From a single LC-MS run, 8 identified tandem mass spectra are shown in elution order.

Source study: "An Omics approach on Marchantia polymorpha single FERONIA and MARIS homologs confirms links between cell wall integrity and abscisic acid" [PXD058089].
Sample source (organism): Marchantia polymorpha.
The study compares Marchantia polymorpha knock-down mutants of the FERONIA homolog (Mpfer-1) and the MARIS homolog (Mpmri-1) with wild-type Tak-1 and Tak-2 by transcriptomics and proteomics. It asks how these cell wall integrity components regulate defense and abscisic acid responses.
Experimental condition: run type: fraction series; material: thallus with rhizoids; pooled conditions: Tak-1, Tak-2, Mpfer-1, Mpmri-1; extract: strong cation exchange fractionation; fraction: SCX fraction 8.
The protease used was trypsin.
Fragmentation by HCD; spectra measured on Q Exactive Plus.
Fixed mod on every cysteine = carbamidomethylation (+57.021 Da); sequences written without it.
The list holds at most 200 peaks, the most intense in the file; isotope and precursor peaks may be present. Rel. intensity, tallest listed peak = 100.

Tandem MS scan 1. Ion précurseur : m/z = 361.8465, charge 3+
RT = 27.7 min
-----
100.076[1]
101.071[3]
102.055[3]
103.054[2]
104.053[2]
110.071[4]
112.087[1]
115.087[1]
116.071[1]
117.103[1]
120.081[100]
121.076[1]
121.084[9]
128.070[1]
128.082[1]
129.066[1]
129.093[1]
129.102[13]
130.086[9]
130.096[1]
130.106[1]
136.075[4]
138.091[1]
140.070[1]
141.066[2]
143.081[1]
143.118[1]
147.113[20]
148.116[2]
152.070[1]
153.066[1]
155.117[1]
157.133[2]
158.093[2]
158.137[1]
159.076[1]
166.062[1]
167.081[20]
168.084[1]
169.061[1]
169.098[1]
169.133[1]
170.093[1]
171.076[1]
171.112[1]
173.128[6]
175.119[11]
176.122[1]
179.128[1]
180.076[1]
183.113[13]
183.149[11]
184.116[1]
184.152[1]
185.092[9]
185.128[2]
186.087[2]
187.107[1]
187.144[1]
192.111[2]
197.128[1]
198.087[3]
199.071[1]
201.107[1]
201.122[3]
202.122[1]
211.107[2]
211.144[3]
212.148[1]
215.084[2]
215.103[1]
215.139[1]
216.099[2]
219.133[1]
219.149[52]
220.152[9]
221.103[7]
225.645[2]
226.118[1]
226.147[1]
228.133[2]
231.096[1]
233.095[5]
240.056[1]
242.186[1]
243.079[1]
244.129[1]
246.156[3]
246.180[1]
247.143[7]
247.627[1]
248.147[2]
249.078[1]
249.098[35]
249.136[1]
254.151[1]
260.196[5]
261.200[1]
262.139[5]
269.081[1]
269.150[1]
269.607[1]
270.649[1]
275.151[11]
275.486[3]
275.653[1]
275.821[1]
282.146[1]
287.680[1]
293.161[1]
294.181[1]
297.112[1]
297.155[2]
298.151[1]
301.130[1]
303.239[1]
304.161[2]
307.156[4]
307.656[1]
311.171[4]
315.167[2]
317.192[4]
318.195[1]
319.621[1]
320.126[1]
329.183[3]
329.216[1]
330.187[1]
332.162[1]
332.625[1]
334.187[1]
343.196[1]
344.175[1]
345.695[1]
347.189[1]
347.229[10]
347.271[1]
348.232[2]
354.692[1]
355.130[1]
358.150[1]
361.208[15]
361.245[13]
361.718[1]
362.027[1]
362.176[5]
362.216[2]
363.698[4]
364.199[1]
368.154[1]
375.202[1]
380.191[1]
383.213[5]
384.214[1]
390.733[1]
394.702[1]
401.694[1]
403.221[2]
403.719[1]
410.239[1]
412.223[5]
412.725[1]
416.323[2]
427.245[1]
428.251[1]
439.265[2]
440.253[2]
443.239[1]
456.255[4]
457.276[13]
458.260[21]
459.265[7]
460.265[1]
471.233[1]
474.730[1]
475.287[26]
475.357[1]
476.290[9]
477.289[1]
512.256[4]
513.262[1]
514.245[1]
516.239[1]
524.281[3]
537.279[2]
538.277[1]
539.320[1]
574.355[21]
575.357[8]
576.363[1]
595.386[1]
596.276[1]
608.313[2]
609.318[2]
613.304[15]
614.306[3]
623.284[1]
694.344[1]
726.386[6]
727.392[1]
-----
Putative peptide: EMPLTEHAR
Estimated confidence: fairly confident
Fragment annotation: 102.055: a1, 104.053: M immonium, 110.071: H immonium, 112.087: R-NH3 immonium, 158.093: y1-NH3, 175.119: y1, 176.122: y1 iso1, 192.111: y3^2+, 233.095: a2, 243.079: b2-H2O, 246.156: y2, 247.627: y4-H2O^2+, 275.151: y7^3+, 275.486: y7^3+ iso1, 275.821: y7^3+ iso2, 298.151: y5-H2O^2+, 307.156: y5^2+, 307.656: y5^2+ iso1, 354.692: y6-H2O^2+, 363.698: y6^2+, 364.199: y6^2+ iso1, 383.213: y3, 384.214: y3 iso1, 403.221: y7-H2O^2+, 403.719: y7-H2O^2+ iso1, 412.223: y7^2+, 412.725: y7^2+ iso1, 512.256: y4, 513.262: y4 iso1, 596.276: y5-NH3, 613.304: y5, 614.306: y5 iso1, 726.386: y6, 727.392: y6 iso1

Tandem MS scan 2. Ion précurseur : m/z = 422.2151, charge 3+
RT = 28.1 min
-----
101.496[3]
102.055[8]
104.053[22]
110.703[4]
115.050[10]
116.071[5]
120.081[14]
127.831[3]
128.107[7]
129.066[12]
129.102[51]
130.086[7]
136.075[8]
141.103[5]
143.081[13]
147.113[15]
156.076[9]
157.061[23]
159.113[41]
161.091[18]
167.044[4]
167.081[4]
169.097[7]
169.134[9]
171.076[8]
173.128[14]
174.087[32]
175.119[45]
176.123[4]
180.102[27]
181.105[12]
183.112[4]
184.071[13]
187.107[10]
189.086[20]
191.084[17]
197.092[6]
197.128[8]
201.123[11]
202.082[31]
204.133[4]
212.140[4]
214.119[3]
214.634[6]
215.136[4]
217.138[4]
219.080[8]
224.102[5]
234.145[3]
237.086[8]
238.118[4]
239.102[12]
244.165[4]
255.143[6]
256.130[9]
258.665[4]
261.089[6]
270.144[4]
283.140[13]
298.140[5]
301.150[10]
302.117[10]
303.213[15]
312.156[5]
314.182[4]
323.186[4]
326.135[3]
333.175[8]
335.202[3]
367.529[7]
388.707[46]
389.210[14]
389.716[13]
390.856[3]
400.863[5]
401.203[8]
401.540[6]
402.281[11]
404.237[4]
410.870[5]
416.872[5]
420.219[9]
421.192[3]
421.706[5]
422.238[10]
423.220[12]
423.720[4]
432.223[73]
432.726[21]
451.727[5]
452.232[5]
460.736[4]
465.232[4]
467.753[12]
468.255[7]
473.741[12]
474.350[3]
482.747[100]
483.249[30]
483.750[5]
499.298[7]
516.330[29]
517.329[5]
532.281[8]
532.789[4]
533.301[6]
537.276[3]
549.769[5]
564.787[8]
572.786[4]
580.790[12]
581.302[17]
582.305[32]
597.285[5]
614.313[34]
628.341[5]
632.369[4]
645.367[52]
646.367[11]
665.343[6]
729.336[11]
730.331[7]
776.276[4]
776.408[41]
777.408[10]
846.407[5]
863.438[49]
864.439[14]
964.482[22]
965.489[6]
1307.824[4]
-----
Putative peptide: NSVTSMENVKR
Estimated confidence: confident
Fragment annotation: 102.055: E immonium, 104.053: M immonium, 159.113: int. SV-CO, 161.091: int. TS-CO, 169.097: int. SV-H2O, 171.076: int. TS-H2O, 173.128: int. VT-CO, 174.087: a2, 175.119: y1, 176.123: y1 iso1, 183.112: int. VT-H2O, 184.071: b2-H2O, 187.107: int. SV, 189.086: int. TS, 191.084: int. SM-CO, 201.123: int. VT, 202.082: b2, 214.119: int. NV, 219.080: int. SM, 258.665: y4^2+, 261.089: int. ME, 283.140: b3-H2O, 301.150: b3, 303.213: y2, 314.182: y5-H2O^2+, 323.186: y5^2+, 388.707: y6^2+, 389.210: y6^2+ iso1, 389.716: y6^2+ iso2, 402.281: y3, 432.223: y7^2+, 432.726: y7^2+ iso1, 473.741: y8-H2O^2+, 482.747: y8^2+, 483.249: y8^2+ iso1, 483.750: y8^2+ iso2, 499.298: y4-NH3, 532.281: y9^2+, 628.341: y5-NH3, 645.367: y5, 646.367: y5 iso1, 776.408: y6, 777.408: y6 iso1, 846.407: y7-NH3, 863.438: y7, 864.439: y7 iso1, 964.482: y8, 965.489: y8 iso1

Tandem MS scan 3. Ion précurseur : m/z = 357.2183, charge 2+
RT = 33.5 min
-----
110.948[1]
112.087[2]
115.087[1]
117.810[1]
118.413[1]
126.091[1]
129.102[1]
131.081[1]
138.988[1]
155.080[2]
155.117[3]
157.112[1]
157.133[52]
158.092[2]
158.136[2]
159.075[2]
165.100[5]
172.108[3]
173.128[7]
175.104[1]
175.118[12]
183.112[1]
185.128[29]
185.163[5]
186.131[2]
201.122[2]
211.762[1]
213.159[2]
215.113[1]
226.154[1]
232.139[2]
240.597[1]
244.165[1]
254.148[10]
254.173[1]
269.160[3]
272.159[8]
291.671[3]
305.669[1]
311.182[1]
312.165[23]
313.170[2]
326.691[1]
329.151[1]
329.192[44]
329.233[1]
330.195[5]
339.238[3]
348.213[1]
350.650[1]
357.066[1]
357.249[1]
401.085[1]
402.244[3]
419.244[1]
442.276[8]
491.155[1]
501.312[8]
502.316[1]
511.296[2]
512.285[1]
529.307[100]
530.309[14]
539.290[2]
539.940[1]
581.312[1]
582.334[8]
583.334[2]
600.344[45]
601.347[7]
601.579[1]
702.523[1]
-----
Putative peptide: LASLPGR
Estimated confidence: confident
Fragment annotation: 112.087: R-NH3 immonium, 131.081: int. AS-CO, 155.080: int. PG, 157.133: a2, 158.092: y1-NH3, 158.136: a2 iso1, 159.075: int. AS, 173.128: int. SL-CO, 175.118: y1, 183.112: int. SL-H2O, 185.128: b2, 186.131: b2 iso1, 201.122: int. SL, 215.113: y2-NH3, 232.139: y2, 244.165: a3, 254.148: b3-H2O, 272.159: b3, 291.671: y6-H2O^2+, 311.182: y3-H2O, 312.165: y3-NH3, 313.170: y3-NH3 iso1, 329.192: y3, 330.195: y3 iso1, 348.213: precursor-H2O^2+, 442.276: y4, 511.296: y5-H2O, 512.285: y5-NH3, 529.307: y5, 530.309: y5 iso1, 582.334: y6-H2O, 583.334: y6-H2O iso1, 600.344: y6, 601.347: y6 iso1

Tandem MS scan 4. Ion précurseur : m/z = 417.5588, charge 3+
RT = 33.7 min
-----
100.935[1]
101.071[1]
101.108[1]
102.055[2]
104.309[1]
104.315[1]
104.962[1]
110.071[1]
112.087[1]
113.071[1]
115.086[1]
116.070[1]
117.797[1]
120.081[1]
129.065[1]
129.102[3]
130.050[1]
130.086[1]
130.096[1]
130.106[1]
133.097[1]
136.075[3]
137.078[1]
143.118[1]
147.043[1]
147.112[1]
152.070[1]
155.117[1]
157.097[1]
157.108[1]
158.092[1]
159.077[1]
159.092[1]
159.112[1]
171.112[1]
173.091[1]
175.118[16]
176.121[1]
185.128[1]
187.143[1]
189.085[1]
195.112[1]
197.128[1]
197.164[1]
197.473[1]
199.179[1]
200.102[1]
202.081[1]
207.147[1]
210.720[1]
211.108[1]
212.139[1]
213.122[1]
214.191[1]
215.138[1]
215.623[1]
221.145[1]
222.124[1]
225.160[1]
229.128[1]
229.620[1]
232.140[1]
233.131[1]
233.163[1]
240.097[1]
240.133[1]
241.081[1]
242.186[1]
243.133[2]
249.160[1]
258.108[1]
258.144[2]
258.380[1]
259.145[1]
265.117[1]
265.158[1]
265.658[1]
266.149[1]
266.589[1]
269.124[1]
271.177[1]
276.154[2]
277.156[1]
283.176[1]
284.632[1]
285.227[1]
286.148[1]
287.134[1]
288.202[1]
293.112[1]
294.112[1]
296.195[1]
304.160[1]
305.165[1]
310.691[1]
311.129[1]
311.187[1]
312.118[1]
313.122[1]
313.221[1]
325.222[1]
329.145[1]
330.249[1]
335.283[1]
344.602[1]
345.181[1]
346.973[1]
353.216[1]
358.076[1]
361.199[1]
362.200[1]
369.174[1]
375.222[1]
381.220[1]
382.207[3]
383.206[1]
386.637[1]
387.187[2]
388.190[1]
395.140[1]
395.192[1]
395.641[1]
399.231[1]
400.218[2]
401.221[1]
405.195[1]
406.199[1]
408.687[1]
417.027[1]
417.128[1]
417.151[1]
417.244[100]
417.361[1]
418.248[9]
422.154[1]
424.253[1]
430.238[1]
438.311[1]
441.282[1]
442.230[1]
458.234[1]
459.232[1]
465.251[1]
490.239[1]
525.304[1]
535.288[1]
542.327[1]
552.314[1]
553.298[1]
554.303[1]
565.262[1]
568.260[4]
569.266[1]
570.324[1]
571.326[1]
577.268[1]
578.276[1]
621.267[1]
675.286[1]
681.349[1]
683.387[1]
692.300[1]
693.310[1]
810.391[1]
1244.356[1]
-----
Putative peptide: KIAQEIYEEK
Estimated confidence: confident
Fragment annotation: 101.071: Q immonium, 101.108: a1, 102.055: E immonium, 129.102: y1-H2O, 130.086: y1-NH3, 136.075: Y immonium, 137.078: Y immonium iso1, 147.112: y1, 212.139: b4-H2O^2+, 214.191: a2, 221.145: b4^2+, 225.160: b2-NH3, 242.186: b2, 258.144: y2-H2O, 259.145: y2-H2O iso1, 276.154: y2, 277.156: y2 iso1, 284.632: y4^2+, 285.227: a3, 296.195: b3-NH3, 313.221: b3, 329.145: int. AQE, 387.187: y3-H2O, 388.190: y3-H2O iso1, 405.195: y3, 406.199: int. EIY, 422.154: int. YEE, 424.253: b4-NH3, 441.282: b4, 442.230: int. IAQE, 542.327: a5, 552.314: b5-H2O, 553.298: b5-NH3, 554.303: b5-NH3 iso1, 568.260: y4, 569.266: y4 iso1, 570.324: b5, 571.326: b5 iso1, 681.349: y5, 810.391: y6

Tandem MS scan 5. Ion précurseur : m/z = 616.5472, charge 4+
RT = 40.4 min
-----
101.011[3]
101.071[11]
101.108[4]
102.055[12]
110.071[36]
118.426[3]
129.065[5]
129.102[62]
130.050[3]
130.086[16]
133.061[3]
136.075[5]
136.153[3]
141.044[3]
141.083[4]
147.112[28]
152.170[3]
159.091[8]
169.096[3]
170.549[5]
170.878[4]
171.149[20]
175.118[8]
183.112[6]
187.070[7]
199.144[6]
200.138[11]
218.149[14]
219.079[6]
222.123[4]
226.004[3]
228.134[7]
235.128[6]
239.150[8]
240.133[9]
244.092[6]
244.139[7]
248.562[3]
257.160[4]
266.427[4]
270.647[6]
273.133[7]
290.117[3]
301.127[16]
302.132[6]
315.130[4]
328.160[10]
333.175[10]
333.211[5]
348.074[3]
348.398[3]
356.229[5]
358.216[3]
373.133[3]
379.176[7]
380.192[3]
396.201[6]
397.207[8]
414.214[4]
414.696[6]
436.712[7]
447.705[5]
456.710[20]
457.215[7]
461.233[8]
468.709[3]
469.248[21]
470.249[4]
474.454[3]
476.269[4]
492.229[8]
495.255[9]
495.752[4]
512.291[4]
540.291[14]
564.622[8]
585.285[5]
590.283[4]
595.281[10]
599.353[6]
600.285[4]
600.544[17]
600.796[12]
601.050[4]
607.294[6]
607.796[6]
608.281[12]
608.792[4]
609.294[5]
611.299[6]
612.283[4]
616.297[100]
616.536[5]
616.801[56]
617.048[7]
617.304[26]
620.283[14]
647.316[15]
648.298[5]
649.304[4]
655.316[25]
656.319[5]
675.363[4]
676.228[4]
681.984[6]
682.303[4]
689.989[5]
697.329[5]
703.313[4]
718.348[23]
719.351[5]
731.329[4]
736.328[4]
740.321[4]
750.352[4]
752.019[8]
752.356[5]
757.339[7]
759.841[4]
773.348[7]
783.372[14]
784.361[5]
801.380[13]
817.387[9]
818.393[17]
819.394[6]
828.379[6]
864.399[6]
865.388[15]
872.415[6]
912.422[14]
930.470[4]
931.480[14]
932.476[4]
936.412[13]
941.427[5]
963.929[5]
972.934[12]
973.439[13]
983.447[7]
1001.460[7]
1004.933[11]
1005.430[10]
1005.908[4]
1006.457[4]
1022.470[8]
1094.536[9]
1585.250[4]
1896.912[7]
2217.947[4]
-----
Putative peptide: KQVVSGTM[Oxidation]YHM[Oxidation]VIEAHGDDSVK
Estimated confidence: fairly confident
Fragment annotation: 101.071: Q immonium, 101.108: a1, 102.055: E immonium, 110.071: H immonium, 129.102: y1-H2O, 130.086: y1-NH3, 136.075: Y immonium, 147.112: y1, 239.150: b2-H2O, 240.133: b2-NH3, 257.160: b2, 273.133: y5-H2O^2+, 302.132: int. DSV, 333.211: y3, 356.229: b3, 379.176: y7^2+, 414.696: y8^2+, 585.285: y11^2+, 599.353: b6, 600.544: precursor-CH4SO^4+, 600.796: precursor-CH4SO^4+ iso1, 601.050: precursor-CH4SO^4+ iso2, 612.283: precursor-NH3^4+, 620.283: y6, 697.329: b12^2+, 703.313: y19^3+, 736.328: y20^3+, 740.321: y7-NH3, 757.339: y7, 818.393: b14^2+, 828.379: y8, 972.934: y18-CH4SO^2+, 973.439: y18-CH4SO^2+ iso1, 1004.933: y18^2+, 1005.430: y18^2+ iso1, 2217.947: b20
Probable co-eluting peptide: RSPQADQEAM[Oxidation]AWQDAK [z=3] - 218.149: y2, 244.139: b2, 333.175: y3, 461.233: y4, 469.248: b4, 655.316: b6, 718.348: y6, 783.372: b7, 936.412: y8, 983.447: b9

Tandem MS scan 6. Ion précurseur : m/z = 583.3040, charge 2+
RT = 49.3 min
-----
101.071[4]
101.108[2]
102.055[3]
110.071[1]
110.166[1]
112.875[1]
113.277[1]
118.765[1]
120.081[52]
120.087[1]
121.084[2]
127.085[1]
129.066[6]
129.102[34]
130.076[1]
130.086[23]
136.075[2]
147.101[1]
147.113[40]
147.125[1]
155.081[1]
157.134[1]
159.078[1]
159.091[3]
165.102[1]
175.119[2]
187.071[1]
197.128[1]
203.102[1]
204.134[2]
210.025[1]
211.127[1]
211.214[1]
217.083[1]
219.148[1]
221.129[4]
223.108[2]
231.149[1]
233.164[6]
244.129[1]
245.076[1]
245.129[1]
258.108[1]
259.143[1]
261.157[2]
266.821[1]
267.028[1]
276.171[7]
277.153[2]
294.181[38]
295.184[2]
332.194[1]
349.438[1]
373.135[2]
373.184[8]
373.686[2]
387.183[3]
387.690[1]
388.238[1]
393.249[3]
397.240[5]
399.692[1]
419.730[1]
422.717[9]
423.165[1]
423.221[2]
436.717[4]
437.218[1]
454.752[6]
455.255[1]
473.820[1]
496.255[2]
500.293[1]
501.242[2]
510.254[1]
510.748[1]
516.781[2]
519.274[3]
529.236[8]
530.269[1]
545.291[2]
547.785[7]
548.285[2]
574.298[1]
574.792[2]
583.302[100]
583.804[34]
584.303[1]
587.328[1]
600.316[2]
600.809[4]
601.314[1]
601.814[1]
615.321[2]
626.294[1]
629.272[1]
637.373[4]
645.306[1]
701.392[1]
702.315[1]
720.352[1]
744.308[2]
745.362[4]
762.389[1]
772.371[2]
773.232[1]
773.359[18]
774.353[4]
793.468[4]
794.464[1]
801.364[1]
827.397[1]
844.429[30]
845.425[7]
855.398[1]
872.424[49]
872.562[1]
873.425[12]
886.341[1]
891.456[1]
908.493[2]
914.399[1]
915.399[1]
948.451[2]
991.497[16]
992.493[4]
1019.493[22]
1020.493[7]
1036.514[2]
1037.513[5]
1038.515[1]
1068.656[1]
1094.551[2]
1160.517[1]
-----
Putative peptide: AGEDRPFVFK
Estimated confidence: confident
Fragment annotation: 101.071: a2, 101.108: K immonium, 102.055: E immonium, 120.081: F immonium, 121.084: F immonium iso1, 129.066: b2, 129.102: y1-H2O, 130.086: y1-NH3, 147.113: y1, 159.078: int. GE-CO, 187.071: int. GE, 217.083: int. ED-CO, 245.076: int. ED, 245.129: int. PF, 258.108: b3, 276.171: y2-H2O, 277.153: y2-NH3, 294.181: y2, 295.184: y2 iso1, 373.135: b4, 387.183: b7^2+, 393.249: y3, 397.240: y6^2+, 436.717: b8^2+, 437.218: b8^2+ iso1, 454.752: y7^2+, 455.255: y7^2+ iso1, 501.242: b9-H2O^2+, 510.254: b9^2+, 519.274: y8^2+, 529.236: b5, 547.785: y9^2+, 548.285: y9^2+ iso1, 574.298: precursor-H2O^2+, 574.792: precursor-NH3^2+, 583.302: precursor^2+, 583.804: precursor^2+ iso1, 584.303: precursor^2+ iso2, 626.294: b6, 637.373: y5, 745.362: a7, 773.359: b7, 793.468: y6, 794.464: y6 iso1, 844.429: a8, 845.425: a8 iso1, 855.398: b8-NH3, 872.424: b8, 873.425: b8 iso1, 908.493: y7, 991.497: a9, 992.493: a9 iso1, 1019.493: b9, 1020.493: b9 iso1

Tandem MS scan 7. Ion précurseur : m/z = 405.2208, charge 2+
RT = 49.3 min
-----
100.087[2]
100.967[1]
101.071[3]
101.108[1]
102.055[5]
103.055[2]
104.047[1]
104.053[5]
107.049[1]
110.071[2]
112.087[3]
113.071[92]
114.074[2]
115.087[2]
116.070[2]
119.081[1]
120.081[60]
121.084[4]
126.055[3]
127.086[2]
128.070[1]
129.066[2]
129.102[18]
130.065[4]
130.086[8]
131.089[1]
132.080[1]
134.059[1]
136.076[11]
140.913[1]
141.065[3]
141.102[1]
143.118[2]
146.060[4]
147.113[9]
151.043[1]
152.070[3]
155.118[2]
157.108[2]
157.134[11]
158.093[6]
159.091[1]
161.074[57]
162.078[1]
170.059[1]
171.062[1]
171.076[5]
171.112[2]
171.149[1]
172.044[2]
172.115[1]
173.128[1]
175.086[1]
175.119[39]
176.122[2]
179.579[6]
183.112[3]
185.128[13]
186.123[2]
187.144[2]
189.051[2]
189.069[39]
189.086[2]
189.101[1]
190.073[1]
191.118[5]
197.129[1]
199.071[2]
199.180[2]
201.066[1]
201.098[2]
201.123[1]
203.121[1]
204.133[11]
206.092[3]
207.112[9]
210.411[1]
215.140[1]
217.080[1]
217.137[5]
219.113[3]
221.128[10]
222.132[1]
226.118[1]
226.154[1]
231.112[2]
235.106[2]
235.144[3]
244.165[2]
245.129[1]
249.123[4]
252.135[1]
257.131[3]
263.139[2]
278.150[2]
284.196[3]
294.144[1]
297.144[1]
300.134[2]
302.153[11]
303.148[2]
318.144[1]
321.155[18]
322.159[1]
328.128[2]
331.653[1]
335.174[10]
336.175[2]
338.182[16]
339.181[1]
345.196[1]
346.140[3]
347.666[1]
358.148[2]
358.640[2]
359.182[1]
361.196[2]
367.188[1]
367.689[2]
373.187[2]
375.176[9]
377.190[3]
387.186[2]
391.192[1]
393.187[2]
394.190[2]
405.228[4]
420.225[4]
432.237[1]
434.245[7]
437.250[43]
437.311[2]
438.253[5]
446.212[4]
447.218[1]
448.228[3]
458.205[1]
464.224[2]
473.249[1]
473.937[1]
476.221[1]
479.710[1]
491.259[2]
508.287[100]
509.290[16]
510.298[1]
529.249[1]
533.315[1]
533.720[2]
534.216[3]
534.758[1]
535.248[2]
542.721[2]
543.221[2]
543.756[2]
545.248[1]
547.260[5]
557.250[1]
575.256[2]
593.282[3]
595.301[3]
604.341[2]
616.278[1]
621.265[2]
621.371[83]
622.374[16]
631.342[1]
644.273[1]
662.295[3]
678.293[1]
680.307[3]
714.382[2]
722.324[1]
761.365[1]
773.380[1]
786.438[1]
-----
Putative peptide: GMLAVYR
Estimated confidence: confident
Fragment annotation: 104.053: M immonium, 112.087: R-NH3 immonium, 136.076: Y immonium, 143.118: int. AV-CO, 157.108: y1-H2O, 157.134: int. LA-CO, 158.093: y1-NH3, 161.074: a2, 162.078: a2 iso1, 171.112: int. AV, 175.119: y1, 176.122: y1 iso1, 185.128: int. LA, 189.069: b2, 190.073: b2 iso1, 217.137: int. ML-CO, 235.144: int. VY-CO, 245.129: int. ML, 263.139: int. VY, 284.196: int. LAV, 302.153: b3, 321.155: y2-NH3, 322.159: y2-NH3 iso1, 338.182: y2, 345.196: a4, 373.187: b4, 420.225: y3-NH3, 437.250: y3, 438.253: y3 iso1, 491.259: y4-NH3, 508.287: y4, 509.290: y4 iso1, 510.298: y4 iso2, 604.341: y5-NH3, 621.371: y5, 622.374: y5 iso1

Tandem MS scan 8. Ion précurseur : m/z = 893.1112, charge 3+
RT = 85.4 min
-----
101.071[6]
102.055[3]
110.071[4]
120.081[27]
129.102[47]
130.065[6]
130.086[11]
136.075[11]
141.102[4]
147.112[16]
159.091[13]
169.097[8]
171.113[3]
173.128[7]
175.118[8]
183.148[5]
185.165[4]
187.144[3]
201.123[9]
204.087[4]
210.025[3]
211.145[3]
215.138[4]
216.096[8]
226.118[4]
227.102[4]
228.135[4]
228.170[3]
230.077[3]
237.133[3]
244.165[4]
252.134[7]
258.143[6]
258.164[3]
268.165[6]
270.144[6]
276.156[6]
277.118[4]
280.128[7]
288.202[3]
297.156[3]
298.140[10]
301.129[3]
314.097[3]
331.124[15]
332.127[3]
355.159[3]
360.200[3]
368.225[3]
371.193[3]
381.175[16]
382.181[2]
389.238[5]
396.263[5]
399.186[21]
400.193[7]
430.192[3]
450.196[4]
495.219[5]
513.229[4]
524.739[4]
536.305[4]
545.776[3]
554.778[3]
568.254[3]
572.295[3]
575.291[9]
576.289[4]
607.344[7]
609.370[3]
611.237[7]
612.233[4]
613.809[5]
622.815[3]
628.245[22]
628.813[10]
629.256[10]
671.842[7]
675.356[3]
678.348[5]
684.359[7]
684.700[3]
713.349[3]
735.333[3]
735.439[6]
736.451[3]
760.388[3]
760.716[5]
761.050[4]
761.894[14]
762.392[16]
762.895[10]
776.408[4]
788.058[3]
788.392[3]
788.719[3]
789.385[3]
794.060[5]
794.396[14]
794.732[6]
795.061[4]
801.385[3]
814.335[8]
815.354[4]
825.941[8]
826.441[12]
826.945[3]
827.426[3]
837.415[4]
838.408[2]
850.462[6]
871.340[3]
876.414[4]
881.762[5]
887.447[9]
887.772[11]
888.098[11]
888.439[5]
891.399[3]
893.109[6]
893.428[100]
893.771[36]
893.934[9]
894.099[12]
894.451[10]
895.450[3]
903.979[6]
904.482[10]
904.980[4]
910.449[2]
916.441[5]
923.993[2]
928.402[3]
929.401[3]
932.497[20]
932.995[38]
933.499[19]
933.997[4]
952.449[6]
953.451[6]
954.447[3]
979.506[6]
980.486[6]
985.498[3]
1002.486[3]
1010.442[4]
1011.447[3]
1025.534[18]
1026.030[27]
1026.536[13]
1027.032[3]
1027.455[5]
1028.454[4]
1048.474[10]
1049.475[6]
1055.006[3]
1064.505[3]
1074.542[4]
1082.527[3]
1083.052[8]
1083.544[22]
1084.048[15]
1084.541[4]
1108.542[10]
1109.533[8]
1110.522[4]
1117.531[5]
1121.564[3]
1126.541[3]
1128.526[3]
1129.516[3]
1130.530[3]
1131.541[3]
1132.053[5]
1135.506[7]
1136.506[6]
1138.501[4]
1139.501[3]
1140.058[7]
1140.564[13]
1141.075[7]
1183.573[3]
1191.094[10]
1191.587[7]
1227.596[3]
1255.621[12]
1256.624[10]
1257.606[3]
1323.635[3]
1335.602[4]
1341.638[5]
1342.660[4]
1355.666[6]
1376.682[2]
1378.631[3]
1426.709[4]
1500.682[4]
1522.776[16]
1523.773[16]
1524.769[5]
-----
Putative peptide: [Gln->pyro-Glu]-QSVTNDWGGVKPAVFEEDKAFLEK
Estimated confidence: confident
Fragment annotation: 101.071: Q immonium, 102.055: E immonium, 120.081: F immonium, 129.102: y1-H2O, 130.086: y1-NH3, 141.102: int. PA-CO, 147.112: y1, 159.091: W immonium, 169.097: int. PA, 171.113: int. AV, 173.128: int. VT-CO, 201.123: int. VT, 216.096: int. TN, 228.170: int. VK, 230.077: int. ND, 258.143: y2-H2O, 268.165: int. PAV, 270.144: a3, 276.156: y2, 277.118: int. FE, 280.128: b3-H2O, 298.140: b3, 301.129: int. WGG, 331.124: int. TND, 332.127: int. TND iso1, 368.225: y6^2+, 371.193: a4, 381.175: b4-H2O, 382.181: b4-H2O iso1, 389.238: y3, 399.186: b4, 400.193: b4 iso1, 430.192: int. VTND, 495.219: b5-H2O, 513.229: b5, 536.305: y4, 545.776: y9-H2O^2+, 554.778: y9^2+, 607.344: y5, 611.237: b6-NH3, 628.245: b6, 735.439: y6, 761.894: y13^2+, 762.392: y13^2+ iso1, 762.895: y13^2+ iso2, 794.060: y21^3+, 814.335: b7, 825.941: y14^2+, 826.441: y14^2+ iso1, 826.945: y14^2+ iso2, 850.462: y7, 871.340: b8, 887.447: precursor-NH3^3+, 893.109: precursor^3+, 903.979: y16^2+, 904.482: y16^2+ iso1, 904.980: y16^2+ iso2, 923.993: y17-NH3^2+, 932.497: y17^2+, 932.995: y17^2+ iso1, 933.499: y17^2+ iso2, 933.997: y17^2+ iso3, 979.506: y8, 1025.534: y18^2+, 1026.030: y18^2+ iso1, 1026.536: y18^2+ iso2, 1027.032: y18^2+ iso3, 1027.455: b10, 1028.454: b10 iso1, 1074.542: y19-NH3^2+, 1083.052: y19^2+, 1108.542: y9, 1131.541: y20-NH3^2+, 1138.501: b11-NH3, 1139.501: b11-NH3 iso1, 1140.058: y20^2+, 1140.564: y20^2+ iso1, 1141.075: y20^2+ iso2, 1255.621: y10, 1256.624: y10 iso1, 1257.606: b23-NH3^2+, 1323.635: b13, 1522.776: y13, 1523.773: y13 iso1, 1524.769: y13 iso2